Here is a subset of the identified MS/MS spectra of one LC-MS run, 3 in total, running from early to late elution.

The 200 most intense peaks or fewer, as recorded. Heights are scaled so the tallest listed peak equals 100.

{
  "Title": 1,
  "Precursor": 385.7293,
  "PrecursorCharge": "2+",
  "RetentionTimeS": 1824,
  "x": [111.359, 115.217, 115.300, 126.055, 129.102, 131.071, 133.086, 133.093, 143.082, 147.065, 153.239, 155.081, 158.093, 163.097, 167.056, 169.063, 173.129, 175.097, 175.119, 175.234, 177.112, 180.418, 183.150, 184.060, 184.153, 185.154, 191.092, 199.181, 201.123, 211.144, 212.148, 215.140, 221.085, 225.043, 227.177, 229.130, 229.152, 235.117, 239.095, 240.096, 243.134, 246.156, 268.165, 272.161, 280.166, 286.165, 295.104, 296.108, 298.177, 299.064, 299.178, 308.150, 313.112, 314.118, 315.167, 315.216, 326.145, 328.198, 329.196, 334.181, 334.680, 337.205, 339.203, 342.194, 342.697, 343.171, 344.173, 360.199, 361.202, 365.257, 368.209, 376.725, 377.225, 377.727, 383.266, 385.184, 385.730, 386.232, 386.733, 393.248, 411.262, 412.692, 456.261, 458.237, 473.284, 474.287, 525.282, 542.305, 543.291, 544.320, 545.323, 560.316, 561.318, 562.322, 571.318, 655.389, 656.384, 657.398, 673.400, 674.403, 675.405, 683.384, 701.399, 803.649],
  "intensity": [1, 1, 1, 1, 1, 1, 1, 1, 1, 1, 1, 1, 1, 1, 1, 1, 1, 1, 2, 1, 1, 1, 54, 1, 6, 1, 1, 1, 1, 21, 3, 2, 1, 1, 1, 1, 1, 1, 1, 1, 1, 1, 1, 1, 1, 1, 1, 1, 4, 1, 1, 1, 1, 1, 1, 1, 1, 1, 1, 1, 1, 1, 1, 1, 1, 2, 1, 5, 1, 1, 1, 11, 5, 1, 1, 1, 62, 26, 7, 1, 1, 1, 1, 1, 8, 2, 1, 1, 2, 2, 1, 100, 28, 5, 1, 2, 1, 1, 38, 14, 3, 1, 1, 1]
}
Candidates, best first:
  PLSLNAR, strong, 95%
Chemical formula: C33H59N11O10
Peak labels: 175.119 y1, 246.156 y2, 360.199 y3, 473.284 y4, 560.316 y5, 673.400 y6, 337.205 y6^2, 211.144 b2, 298.177 b3, 411.262 b4, 158.093 y1-17, 229.130 y2-17, 343.171 y3-17, 456.261 y4-17, 542.305 y5-18, 543.291 y5-17, 655.389 y6-18, 328.198 y6-18^2, 280.166 b3-18, 393.248 b4-18, 183.150 a2, 383.266 a4, 376.725 parent-18^2, 385.730 parent^2, 173.129 LS-28 internal, 201.123 LS internal, 315.167 SLN internal, 184.153 a2 iso1, 185.154 a2 iso2, 212.148 b2 iso1, 299.178 b3 iso1, 344.173 y3-17 iso1, 361.202 y3 iso1, 377.225 parent-18^2 iso1, 377.727 parent-18^2 iso2, 386.232 parent^2 iso1, 386.733 parent^2 iso2, 474.287 y4 iso1, 561.318 y5 iso1, 562.322 y5 iso2, 674.403 y6 iso1, 675.405 y6 iso2

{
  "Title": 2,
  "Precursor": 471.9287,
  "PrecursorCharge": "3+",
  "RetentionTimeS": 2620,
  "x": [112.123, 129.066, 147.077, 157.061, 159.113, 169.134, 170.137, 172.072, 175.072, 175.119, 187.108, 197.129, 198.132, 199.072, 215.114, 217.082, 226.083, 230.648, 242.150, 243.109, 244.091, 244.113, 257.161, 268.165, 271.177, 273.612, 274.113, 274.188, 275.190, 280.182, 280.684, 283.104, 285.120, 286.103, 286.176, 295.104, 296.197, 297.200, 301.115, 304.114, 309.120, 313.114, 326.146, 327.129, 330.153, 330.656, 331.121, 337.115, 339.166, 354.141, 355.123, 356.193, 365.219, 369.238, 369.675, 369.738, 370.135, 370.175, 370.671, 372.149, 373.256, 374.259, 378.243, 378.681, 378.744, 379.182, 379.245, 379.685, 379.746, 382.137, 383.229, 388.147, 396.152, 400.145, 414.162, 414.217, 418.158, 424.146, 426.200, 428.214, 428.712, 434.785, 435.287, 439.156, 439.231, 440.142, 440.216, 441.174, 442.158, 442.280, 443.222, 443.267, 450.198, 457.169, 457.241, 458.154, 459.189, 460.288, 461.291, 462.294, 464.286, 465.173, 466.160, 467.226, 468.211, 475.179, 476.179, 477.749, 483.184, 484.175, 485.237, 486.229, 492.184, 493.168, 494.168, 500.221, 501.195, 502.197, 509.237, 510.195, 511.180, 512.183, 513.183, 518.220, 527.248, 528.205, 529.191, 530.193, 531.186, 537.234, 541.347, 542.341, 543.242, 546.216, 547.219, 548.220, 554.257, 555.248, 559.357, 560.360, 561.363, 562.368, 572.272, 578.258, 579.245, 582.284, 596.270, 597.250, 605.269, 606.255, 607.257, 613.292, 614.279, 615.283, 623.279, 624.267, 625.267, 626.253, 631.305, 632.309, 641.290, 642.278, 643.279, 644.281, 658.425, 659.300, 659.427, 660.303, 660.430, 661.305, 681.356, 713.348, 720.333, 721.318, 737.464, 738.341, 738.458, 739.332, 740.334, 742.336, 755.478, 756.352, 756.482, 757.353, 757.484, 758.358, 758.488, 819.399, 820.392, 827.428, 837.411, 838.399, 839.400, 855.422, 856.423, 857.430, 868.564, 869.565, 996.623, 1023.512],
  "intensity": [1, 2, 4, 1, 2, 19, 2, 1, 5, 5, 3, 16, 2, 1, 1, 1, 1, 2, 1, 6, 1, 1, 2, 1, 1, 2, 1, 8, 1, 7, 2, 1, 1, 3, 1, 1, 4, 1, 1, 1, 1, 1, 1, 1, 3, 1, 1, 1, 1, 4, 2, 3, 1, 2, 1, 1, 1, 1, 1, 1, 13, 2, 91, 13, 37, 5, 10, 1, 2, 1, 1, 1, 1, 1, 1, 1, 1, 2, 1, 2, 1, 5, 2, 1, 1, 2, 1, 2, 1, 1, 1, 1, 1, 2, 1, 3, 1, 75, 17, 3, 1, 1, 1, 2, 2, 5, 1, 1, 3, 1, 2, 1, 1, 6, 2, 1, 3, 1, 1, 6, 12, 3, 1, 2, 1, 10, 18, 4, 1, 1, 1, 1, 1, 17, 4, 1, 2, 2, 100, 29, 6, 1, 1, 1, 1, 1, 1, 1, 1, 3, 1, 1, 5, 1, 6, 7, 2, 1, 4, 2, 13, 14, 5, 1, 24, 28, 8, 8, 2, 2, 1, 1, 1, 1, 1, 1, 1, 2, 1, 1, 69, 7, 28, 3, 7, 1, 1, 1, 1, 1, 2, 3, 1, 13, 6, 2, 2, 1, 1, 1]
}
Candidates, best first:
  SSENGALPVVSVVR, very strong, 99%
Chemical formula: C60H104N18O21
Peak labels: 175.119 y1, 274.188 y2, 373.256 y3, 460.288 y4, 230.648 y4^2, 559.357 y5, 280.182 y5^2, 658.425 y6, 755.478 y7, 378.243 y7^2, 868.564 y8, 434.785 y8^2, 996.623 y10, 175.072 b2, 304.114 b3, 418.158 b4, 475.179 b5, 546.216 b6, 659.300 b7, 756.352 b8, 855.422 b9, 257.161 y2-17, 442.280 y4-18, 541.347 y5-18, 271.177 y5-18^2, 737.464 y7-18, 738.458 y7-17, 369.238 y7-18^2, 157.061 b2-18, 286.103 b3-18, 400.145 b4-18, 457.169 b5-18, 458.154 b5-17, 528.205 b6-18, 529.191 b6-17, 641.290 b7-18, 642.278 b7-17, 738.341 b8-18, 739.332 b8-17, 837.411 b9-18, 838.399 b9-17, 1023.512 b11-18, 147.077 a2, 518.220 a6, 631.305 a7, 827.428 a9, 129.066 GA internal, 159.113 VS-28 internal, 169.134 PV-28 internal, 172.072 NG internal, 187.108 VS internal, 197.129 PV internal, 199.072 SE-18 internal, 217.082 SE internal, 226.083 EN-18 internal, 242.150 GAL internal, 243.109 NGA internal, 244.091 EN internal, 268.165 VVS-18 internal, 283.104 ENG-18 internal, 286.176 VVS internal, 296.197 PVV internal, 301.115 ENG internal, 356.193 NGAL internal, 372.149 ENGA internal, 383.229 PVVS internal, 388.147 SENG internal, 170.137 PV-28 internal iso1, 198.132 PV internal iso1, 244.113 NGA internal iso1, 275.190 y2 iso1, 280.684 y5^2 iso1, 297.200 PVV internal iso1, 369.738 y7-18^2 iso1, 374.259 y3 iso1, 378.744 y7^2 iso1, 379.245 y7^2 iso2, 379.746 y7^2 iso3, 435.287 y8^2 iso1, 461.291 y4 iso1, 462.294 y4 iso2, 476.179 b5 iso1, 530.193 b6-17 iso1, 547.219 b6 iso1, 548.220 b6 iso2, 560.360 y5 iso1, 561.363 y5 iso2, 562.368 y5 iso3, 632.309 a7 iso1, 643.279 b7-17 iso1, 644.281 b7-17 iso2, 659.427 y6 iso1, 660.303 b7 iso1, 660.430 y6 iso2, 661.305 b7 iso2, 740.334 b8-17 iso1, 756.482 y7 iso1, 757.353 b8 iso1, 757.484 y7 iso2, 758.358 b8 iso2, 758.488 y7 iso3, 839.400 b9-17 iso1, 856.423 b9 iso1, 857.430 b9 iso2, 869.565 y8 iso1

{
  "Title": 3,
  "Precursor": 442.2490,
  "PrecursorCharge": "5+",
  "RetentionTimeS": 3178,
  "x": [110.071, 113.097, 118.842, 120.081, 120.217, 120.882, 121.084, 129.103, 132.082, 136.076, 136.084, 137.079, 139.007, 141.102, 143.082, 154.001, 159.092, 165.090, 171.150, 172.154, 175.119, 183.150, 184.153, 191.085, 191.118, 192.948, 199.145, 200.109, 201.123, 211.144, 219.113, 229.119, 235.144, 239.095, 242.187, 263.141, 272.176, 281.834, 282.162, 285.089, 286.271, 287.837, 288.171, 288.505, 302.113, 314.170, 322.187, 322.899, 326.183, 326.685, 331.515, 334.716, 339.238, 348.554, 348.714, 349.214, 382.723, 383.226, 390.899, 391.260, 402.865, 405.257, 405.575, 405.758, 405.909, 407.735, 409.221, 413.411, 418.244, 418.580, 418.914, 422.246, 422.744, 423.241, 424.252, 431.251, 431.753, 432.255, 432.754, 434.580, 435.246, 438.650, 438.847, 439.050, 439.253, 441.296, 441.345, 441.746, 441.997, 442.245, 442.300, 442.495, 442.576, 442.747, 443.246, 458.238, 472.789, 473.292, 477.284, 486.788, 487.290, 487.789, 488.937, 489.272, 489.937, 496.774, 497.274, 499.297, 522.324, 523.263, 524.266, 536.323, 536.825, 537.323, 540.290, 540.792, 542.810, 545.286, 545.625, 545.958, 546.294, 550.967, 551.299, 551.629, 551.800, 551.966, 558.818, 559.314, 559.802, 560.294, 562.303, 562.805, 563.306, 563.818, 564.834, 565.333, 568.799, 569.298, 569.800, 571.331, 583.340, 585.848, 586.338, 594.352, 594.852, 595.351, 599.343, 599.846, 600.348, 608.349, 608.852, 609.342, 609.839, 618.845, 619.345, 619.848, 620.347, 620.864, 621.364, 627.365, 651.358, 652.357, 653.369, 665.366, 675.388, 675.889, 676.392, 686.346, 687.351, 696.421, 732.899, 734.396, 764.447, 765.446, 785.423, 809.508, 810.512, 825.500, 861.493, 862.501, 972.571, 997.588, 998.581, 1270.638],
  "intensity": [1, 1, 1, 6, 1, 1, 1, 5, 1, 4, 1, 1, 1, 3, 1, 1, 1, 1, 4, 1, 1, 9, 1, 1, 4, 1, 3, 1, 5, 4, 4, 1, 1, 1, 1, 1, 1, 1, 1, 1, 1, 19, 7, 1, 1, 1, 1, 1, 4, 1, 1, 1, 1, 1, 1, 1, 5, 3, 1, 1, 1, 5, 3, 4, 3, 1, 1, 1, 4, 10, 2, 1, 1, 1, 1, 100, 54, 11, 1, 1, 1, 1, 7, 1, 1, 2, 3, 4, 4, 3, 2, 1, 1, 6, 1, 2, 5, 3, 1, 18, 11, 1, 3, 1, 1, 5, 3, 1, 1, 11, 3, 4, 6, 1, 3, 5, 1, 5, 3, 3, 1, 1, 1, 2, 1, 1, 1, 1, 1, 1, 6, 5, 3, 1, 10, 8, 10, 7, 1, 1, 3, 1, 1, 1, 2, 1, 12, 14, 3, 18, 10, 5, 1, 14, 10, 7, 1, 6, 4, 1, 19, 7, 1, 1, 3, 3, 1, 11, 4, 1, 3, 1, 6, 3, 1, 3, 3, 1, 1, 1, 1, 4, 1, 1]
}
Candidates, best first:
  FAKVHILYVGSMPLKNSFR, very strong, 99%
Chemical formula: C104H163N27O24S
Peak labels: 175.119 y1, 322.187 y2, 409.221 y3, 523.263 y4, 651.358 y5, 326.183 y5^2, 764.447 y6, 382.723 y6^2, 861.493 y7, 431.251 y7^2, 287.837 y7^3, 496.774 y8^2, 331.515 y8^3, 540.290 y9^2, 568.799 y10^2, 219.113 b2, 583.340 b5, 696.421 b6, 348.714 b6^2, 809.508 b7, 405.257 b7^2, 972.571 b8, 486.788 b8^2, 536.323 b9^2, 564.834 b10^2, 608.349 b11^2, 422.246 y7-18^2, 599.343 b11-18^2, 191.118 a2, 438.650 parent-18^5, 438.847 parent-17^5, 183.150 PL-28 internal, 211.144 PL internal, 235.144 YV-28 internal, 242.187 LK internal, 263.141 YV internal, 339.238 PLK internal, 110.071 immonium H, 120.081 immonium F, 136.076 immonium Y, 121.084 immonium F iso1, 137.079 immonium Y iso1, 184.153 PL-28 internal iso1, 288.171 y7^3 iso1, 288.505 y7^3 iso2, 326.685 y5^2 iso1, 349.214 b6^2 iso1, 383.226 y6^2 iso1, 405.758 b7^2 iso1, 422.744 y7-18^2 iso1, 431.753 y7^2 iso1, 432.255 y7^2 iso2, 432.754 y7^2 iso3, 439.050 parent-17^5 iso1, 439.253 parent-17^5 iso2, 487.290 b8^2 iso1, 487.789 b8^2 iso2, 497.274 y8^2 iso1, 524.266 y4 iso1, 565.333 b10^2 iso1, 569.298 y10^2 iso1, 569.800 y10^2 iso2, 599.846 b11-18^2 iso1, 600.348 b11-18^2 iso2, 608.852 b11^2 iso1, 652.357 y5 iso1, 765.446 y6 iso1, 862.501 y7 iso1

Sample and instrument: The sample derives from Homo sapiens. Proteolysis: trypsin. The spectra were recorded with HCD fragmentation.